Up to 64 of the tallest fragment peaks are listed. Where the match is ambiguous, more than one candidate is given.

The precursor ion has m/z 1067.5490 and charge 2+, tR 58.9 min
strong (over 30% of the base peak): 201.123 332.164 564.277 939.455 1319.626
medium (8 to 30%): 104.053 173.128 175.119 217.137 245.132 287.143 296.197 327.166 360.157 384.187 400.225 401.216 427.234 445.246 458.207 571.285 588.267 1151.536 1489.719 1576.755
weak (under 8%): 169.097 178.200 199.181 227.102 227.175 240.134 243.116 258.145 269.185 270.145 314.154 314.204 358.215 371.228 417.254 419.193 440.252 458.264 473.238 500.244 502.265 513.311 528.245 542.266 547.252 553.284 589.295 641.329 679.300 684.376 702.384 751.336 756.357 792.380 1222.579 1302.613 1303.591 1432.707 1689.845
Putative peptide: SLMILSGLPAPDFIDYPER
Chance of being right: 99%
Alternative assignments: none found
PTMs: none; Molecular formula: C98H152N22O29S; Theoretical neutral mass: 2133.0816 Da; Explained intensity: 81%; Order not fixed by the main ion series: S1-L2, P11-D12, P17-E18
Peak annotations: 104.05 (M immonium), 169.10 (internal PA), 173.13 (a2), 175.12 (y1), 199.18 (internal IL-CO), 201.12 (b2), 217.14 (internal LM-CO), 227.10 (internal PE), 227.18 (internal IL), 240.13 (internal LSG-H2O), 245.13 (internal LM), 258.15 (internal LSG), 296.20 (internal ILS-H2O), 314.15 (b3-H2O), 314.20 (internal ILS), 332.16 (b3), 358.22 (internal LMI), 360.16 (internal PDF), 371.23 (internal ILSG), 384.19 (y3-NH3), 401.22 (y3), 417.25 (a4), 427.23 (b4-H2O), 445.25 (b4), 473.24 (internal PDFI), 528.25 (internal PAPDF), 547.25 (y4-NH3), 564.28 (y4), 588.27 (internal PDFID), 641.33 (internal PAPDFI), 679.30 (y5), 684.38 (b7-H2O), 702.38 (b7), 792.38 (y6), 939.46 (y7), 1151.54 (y9), 1222.58 (y10), 1319.63 (y11), 1432.71 (y12), 1489.72 (y13), 1576.76 (y14), 1689.85 (y15)

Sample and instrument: Conditions of this sample: run type: standard. The spectra were recorded with HCD fragmentation. These are synthetic peptides, not a digest.